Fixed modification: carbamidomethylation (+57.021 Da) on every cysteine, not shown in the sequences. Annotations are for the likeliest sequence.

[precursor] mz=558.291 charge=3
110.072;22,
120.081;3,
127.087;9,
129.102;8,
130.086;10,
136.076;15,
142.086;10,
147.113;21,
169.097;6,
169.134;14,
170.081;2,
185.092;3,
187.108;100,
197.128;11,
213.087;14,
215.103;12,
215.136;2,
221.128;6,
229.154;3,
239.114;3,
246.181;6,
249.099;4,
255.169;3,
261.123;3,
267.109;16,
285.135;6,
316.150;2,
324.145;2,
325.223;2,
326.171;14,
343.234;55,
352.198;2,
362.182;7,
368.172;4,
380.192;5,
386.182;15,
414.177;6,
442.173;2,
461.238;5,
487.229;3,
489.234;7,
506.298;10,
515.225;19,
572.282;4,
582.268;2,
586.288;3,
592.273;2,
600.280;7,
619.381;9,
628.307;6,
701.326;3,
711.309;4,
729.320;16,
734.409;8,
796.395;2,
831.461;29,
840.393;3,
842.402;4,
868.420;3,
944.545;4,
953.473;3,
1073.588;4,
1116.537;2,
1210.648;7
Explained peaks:
110.072  imm H
120.081  imm F
129.102  y1-H2O
130.086  y1-NH3
136.076  imm Y
147.113  y1
169.134  internal PV-CO
185.092  internal PD-CO
187.108  a2
197.128  internal PV
213.087  internal PD
215.103  b2
229.154  y2-NH3
239.114  internal HE-CO
246.181  y2
249.099  internal HE-H2O
261.123  internal YP
267.109  internal HE
285.135  internal FH
316.150  b3
325.223  y3-H2O
326.171  internal IPD
343.234  y3
362.182  internal HEI-H2O
368.172  internal TFH-H2O
380.192  internal HEI
386.182  internal TFH
414.177  internal FHE
489.234  internal PDLY
506.298  y4
515.225  internal TFHE
572.282  a5
582.268  b5-H2O
586.288  internal PDLYP
600.280  b5
619.381  y5
701.326  a6
711.309  b6-H2O
729.320  b6
734.409  y6
831.461  y7
842.402  b7
944.545  y8
1073.588  y9
1210.648  y10
Peptide candidates:
* DVTFHEIPDLYPVK | 99%
Mods: none; Formula: C79H117N17O23; Cleavages seen: 12 of 13; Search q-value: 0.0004; Source protein: SFRICE_035311 (SFRICE_035311, A0A2H1WQL2); Precursor neutral mass: 1671.851 Da

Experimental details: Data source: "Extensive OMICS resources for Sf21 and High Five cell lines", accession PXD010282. Species listed for the study: Spodoptera frugiperda and Trichoplusia ni. Sample details: strain: Sf21; material: cells; extract: tryptic peptides, high pH reversed-phase prefractionated; method: MaxQuant Andromeda peak list, HCD FTMS. Protease: trypsin. The software merged each recognised isotope cluster into one peak at charge 1.